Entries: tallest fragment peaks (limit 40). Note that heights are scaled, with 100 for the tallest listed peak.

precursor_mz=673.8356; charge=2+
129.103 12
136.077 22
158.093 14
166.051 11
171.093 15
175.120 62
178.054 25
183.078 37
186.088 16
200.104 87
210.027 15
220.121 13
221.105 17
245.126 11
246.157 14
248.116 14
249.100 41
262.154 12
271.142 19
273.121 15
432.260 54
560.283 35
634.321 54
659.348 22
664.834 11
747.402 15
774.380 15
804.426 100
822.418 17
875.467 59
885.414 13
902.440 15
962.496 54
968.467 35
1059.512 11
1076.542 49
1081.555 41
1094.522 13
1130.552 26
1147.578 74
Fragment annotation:
  804.426 y8
  200.104 b2
  1147.578 y12
  175.120 y1
  875.467 y9
  432.260 y4
  634.321 y6
  962.496 y10
  1076.542 y11
  183.078 b2-NH3
  1130.552 y12-NH3
  271.142 b3
  186.088 internal-AN
  747.402 y7
  273.121 internal-ANS
  158.093 y1-NH3
  262.154 y2
  664.834 prec-H2O^2
  1059.512 y11-NH3
  245.126 y2-NH3
First choice: AQANSAGISDAVSR
Confidence: 99%
Other contenders: n/a
PTMs: none
Calculated monoisotopic mass: 1345.6586 Da
Mass error: -1.5 ppm
Intensity explained: 66%
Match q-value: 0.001
Protein match: Golgin subfamily A member 4 (GOLGA4, Q13439)
Protein positions: 1007-1020
Specificity: one end was not made by the enzyme
Residues the ladder does not order: A1-Q2, S9-D10, A11-V12

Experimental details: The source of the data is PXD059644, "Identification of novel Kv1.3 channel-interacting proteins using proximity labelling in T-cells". Sample origin: Homo sapiens. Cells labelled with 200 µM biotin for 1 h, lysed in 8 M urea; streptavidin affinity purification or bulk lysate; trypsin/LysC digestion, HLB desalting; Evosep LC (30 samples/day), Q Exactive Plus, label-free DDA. Peptides were produced with trypsin as the protease. Fragment peaks have been charge-reduced to 1+ wherever their charge could be determined.